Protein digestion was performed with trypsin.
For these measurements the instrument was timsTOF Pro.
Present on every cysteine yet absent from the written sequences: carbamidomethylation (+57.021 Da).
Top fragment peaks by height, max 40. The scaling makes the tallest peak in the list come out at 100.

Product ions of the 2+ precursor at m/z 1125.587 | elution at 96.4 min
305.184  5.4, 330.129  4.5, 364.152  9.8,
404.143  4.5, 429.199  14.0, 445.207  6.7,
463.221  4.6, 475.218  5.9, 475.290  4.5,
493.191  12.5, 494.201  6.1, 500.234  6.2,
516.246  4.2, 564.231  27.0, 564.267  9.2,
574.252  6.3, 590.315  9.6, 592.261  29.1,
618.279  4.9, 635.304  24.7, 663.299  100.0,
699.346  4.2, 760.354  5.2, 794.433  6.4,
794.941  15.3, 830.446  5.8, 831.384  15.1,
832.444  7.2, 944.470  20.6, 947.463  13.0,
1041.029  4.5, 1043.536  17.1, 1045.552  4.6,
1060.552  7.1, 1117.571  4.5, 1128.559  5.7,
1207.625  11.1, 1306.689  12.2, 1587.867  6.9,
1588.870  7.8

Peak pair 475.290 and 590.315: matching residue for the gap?
Here the gap is 115.025, a match for aspartate (D) with its residue mass of 115.027.

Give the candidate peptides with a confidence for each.
VAEEYAPAIVFIDEIDAVGTK - confident

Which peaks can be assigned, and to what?
305.184 = y3, 330.129 = internal AEE, 364.152 = internal EYA, 429.199 = b4, 475.290 = y5, 493.191 = internal AEEY, 564.267 = a5, 574.252 = b5-H2O, 590.315 = y6, 592.261 = b5, 635.304 = a6, 663.299 = b6, 760.354 = b7, 794.433 = y15(2+), 831.384 = b8, 832.444 = y8, 944.470 = b9, 947.463 = y9, 1043.536 = b10, 1060.552 = y10, 1207.625 = y11, 1306.689 = y12, 1587.867 = y15, 1588.870 = y15 iso1

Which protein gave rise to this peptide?
AAA+ ATPase domain-containing protein (EDS130_LOCUS9107, A0A813RKB6, Adineta ricciae), residues 271 to 291 (shared; other genes: 1).

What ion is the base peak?
m/z 663.299 represents b6, namely the first 6 residues (VAEEYA), charge 1+.